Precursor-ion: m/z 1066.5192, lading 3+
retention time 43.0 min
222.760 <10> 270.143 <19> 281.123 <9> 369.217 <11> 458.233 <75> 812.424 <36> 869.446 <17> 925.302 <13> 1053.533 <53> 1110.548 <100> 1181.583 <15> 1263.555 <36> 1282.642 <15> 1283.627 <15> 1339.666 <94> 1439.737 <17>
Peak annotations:
  458.233 y4
  812.424 y8
  869.446 y9
  1053.533 y11
  1110.548 y12
  1181.583 y13
  1282.642 y14
  1339.666 y15
  1263.555 b14
  281.123 b4-18
  270.143 internal P(ox)GV
Peptide matches:
1. GPSGPP(ox)GPDGNKGEP(ox)GVVGAVGTAGPSGPSGLPGER - 0.35
Measured neutral mass: 3196.536 Da

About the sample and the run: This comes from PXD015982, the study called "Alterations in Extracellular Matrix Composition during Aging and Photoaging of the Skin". Sample species: Homo sapiens. Recorded for this sample: material: skin, forearm (sun-exposed). Digestion of the proteins employed trypsin. Measured on LTQ Orbitrap Velos.